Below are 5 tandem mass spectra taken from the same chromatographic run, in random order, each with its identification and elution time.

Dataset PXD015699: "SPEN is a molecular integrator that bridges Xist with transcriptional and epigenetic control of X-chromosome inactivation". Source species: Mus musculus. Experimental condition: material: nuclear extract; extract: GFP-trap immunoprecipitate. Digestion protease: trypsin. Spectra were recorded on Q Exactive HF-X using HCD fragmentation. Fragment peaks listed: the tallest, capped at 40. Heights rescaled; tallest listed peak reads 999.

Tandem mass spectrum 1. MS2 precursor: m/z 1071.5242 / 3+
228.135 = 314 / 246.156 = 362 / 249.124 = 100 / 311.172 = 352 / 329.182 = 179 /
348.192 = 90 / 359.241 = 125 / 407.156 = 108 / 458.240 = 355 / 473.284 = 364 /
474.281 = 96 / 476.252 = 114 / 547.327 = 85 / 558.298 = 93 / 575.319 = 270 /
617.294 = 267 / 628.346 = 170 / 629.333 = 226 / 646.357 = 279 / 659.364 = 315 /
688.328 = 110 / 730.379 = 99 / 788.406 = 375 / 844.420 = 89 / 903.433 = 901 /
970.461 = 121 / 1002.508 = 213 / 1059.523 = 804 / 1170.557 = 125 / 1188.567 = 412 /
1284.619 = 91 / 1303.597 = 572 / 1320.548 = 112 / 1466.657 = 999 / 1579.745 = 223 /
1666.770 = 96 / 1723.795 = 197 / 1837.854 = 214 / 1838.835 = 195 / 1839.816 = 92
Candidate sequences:
- NLTFVAPIYGADINGSIYDEGVDEWNIAR - 0.99
Fragment annotation: 1466.657: y_12, 903.433: y_7, 1059.523: y_9, 1303.597: y_11, 1188.567: y_10, 788.406: y_6, 473.284: y_4, 246.156: y_2, 458.240: b_4-H2O, 311.172: b_3-H2O, 659.364: y_5, 228.135: b_2, 646.357: b_6, 575.319: b_5, 617.294: int(PIYGAD), 629.333: b_6-NH3, 1579.745: y_13, 1837.854: y_16, 1002.508: y_8, 1723.795: y_15, 329.182: b_3, 628.346: b_6-H2O, 359.241: y_3, 1170.557: y_10-H2O, 476.252: b_4, 407.156: int(YGAD), 249.124: int(TF), 1666.770: y_14, 558.298: b_5-NH3, 348.192: int(TFV), 547.327: a_5
Retention time: 102.7 min

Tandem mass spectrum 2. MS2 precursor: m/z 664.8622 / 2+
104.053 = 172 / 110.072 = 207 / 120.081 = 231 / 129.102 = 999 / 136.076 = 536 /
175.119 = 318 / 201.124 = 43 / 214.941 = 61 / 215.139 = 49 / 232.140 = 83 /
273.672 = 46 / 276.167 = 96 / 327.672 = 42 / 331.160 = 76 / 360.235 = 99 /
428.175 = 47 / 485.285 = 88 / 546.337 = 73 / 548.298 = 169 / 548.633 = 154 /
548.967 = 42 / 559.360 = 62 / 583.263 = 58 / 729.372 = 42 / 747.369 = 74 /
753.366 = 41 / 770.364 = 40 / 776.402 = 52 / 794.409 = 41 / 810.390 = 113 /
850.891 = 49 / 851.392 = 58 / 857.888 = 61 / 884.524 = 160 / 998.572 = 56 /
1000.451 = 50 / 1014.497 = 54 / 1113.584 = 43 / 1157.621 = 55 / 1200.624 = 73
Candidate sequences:
- KSDNPLDIAVTR - 0.99
Fragment annotation: 175.119: y_1, 548.298: y_10-H2O^2, 884.524: y_8, 276.167: y_2, 331.160: b_3, 1200.624: y_11, 559.360: y_5, 998.572: y_9, 428.175: b_4-NH3, 1113.584: y_10, 770.364: b_7
Retention time: 48.3 min

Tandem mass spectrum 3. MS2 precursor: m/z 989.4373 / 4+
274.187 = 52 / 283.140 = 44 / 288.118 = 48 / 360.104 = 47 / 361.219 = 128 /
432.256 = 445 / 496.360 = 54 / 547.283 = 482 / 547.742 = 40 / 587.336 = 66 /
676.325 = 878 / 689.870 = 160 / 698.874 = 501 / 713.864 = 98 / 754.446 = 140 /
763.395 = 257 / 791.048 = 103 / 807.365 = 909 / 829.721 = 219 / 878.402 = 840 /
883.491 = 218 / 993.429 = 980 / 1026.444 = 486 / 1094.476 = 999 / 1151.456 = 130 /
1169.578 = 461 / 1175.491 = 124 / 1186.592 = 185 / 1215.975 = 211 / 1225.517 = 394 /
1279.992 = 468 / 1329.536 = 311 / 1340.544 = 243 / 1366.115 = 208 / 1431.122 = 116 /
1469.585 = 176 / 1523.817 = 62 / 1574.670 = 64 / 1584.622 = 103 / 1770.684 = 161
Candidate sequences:
- LIIREEEDGNKVEEEDGTKGEDEDMTDAMEDASVR - 0.99
Fragment annotation: 1094.476: y_10, 993.429: y_9, 807.365: y_7, 676.325: y_6, 878.402: y_8, 698.874: b_12^2, 1026.444: b_27^3, 547.283: y_5, 1279.992: y_23^2, 1169.578: b_10, 432.256: y_4, 1225.517: y_11, 1329.536: y_24^2, 763.395: b_13^2, 1340.544: y_12, 883.491: b_7, 1469.585: y_13, 1770.684: y_16, 689.870: b_12-H2O^2, 754.446: b_6, 361.219: y_3, 1431.122: b_25^2, 791.048: b_21^3, 1584.622: y_14, 496.360: b_4, 274.187: y_2, 288.118: int(TDA), 360.104: int(DED), 547.742: y_10^2
Retention time: 53.7 min

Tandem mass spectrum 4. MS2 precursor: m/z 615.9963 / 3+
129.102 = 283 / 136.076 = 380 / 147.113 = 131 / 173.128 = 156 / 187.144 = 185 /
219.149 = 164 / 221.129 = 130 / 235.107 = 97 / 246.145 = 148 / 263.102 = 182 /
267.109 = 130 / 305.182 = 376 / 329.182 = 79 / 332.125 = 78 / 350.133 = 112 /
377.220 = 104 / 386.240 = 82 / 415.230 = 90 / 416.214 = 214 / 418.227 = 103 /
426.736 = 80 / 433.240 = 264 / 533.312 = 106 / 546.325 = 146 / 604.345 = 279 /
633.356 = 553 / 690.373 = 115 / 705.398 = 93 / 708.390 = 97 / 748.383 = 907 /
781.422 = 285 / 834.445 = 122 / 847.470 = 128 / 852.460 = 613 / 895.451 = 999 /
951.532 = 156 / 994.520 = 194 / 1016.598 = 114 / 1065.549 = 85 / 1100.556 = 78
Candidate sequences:
- TFKGSIFAVFDSIQSAK - 0.99
Fragment annotation: 895.451: y_8, 748.383: y_7, 852.460: b_8, 633.356: y_6, 305.182: y_3, 781.422: b_7, 129.102: y_1-H2O, 433.240: y_4, 416.214: y_4-NH3, 994.520: y_9, 263.102: int(FD), 951.532: b_9, 546.325: y_5, 147.113: y_1, 221.129: a_2, 834.445: b_8-H2O, 350.133: int(FDS), 377.220: b_3, 235.107: int(FD-CO), 415.230: y_4-H2O, 1065.549: y_10, 386.240: int(KGSI), 426.736: b_8^2, 329.182: int(SIQ), 332.125: int(FDS-H2O)
Retention time: 78.9 min

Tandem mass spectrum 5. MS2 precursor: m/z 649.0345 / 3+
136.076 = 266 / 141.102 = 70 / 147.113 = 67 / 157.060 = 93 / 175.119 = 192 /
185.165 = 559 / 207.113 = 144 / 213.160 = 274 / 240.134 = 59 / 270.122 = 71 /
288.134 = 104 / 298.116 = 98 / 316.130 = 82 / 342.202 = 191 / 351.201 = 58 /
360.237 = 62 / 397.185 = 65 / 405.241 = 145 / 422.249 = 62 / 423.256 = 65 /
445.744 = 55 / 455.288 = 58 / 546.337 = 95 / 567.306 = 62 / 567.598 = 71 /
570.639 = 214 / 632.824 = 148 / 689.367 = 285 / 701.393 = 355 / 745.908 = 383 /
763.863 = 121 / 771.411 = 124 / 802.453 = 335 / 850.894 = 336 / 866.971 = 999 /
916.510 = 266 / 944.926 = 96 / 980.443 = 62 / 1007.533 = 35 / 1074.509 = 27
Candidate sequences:
- IVEILLMKDRETNKSR - 0.99
Fragment annotation: 866.971: y_14^2, 185.165: a_2, 745.908: y_12^2, 802.453: y_13^2, 689.367: y_11^2, 213.160: b_2, 916.510: y_15^2, 175.119: y_1, 342.202: b_3, 632.824: y_10^2, 567.306: y_9^2, 455.288: b_4, 445.744: y_7^2
Retention time: 43.5 min